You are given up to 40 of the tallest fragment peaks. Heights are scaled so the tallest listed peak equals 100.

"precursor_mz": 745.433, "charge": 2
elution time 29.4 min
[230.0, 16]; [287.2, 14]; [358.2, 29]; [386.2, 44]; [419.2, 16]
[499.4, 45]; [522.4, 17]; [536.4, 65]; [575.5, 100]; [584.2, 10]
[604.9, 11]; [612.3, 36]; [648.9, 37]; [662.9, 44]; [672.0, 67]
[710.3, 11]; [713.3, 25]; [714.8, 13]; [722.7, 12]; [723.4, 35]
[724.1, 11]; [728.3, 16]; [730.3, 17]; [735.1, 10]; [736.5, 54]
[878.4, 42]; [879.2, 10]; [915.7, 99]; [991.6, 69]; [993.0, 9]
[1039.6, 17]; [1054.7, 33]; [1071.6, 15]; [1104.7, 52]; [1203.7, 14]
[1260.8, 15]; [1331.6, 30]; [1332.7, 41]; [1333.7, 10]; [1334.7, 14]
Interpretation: [TMT6plex]-GVILTSDRPGVF 0.99
Calculated monoisotopic mass: 1488.8503 Da
Share of listed intensity explained: 63%
Cleavages seen: 8 of 11
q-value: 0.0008
Taxon: Homo sapiens
Observed mass: 1488.851 Da
Order not fixed by the main ion series: S6-D7, P9-V11
Identified fragments:
[230.0, 16] [unassigned]; [287.2, 14] [b1]; [358.2, 29] [a2]; [386.2, 44] [b2]; [419.2, 16] [y4]
[499.4, 45] [b3]; [522.4, 17] [unassigned]; [536.4, 65] [b8²⁺]; [575.5, 100] [y5]; [584.2, 10] [unassigned]
[604.9, 11] [unassigned]; [612.3, 36] [b4]; [648.9, 37] [unassigned]; [662.9, 44] [b11²⁺]; [672.0, 67] [unassigned]
[710.3, 11] [unassigned]; [713.3, 25] [b5]; [714.8, 13] [unassigned]; [722.7, 12] [unassigned]; [723.4, 35] [unassigned]
[724.1, 11] [unassigned]; [728.3, 16] [unassigned]; [730.3, 17] [unassigned]; [735.1, 10] [unassigned]; [736.5, 54] [prec-H2O²⁺]
[878.4, 42] [y8]; [879.2, 10] [y8+i]; [915.7, 99] [b7]; [991.6, 69] [y9]; [993.0, 9] [unassigned]
[1039.6, 17] [unassigned]; [1054.7, 33] [unassigned]; [1071.6, 15] [b8]; [1104.7, 52] [y10]; [1203.7, 14] [y11]
[1260.8, 15] [unassigned]; [1331.6, 30] [unassigned]; [1332.7, 41] [unassigned]; [1333.7, 10] [unassigned]; [1334.7, 14] [unassigned]

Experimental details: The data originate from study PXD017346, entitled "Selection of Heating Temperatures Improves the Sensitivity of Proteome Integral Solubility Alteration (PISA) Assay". The sample originates from Homo sapiens. Recorded for this sample: material: cell line lysate. The proteins were cleaved with trypsin. Measured on Orbitrap Fusion (CID). MS2 resolution: low (0.5 m/z tolerance).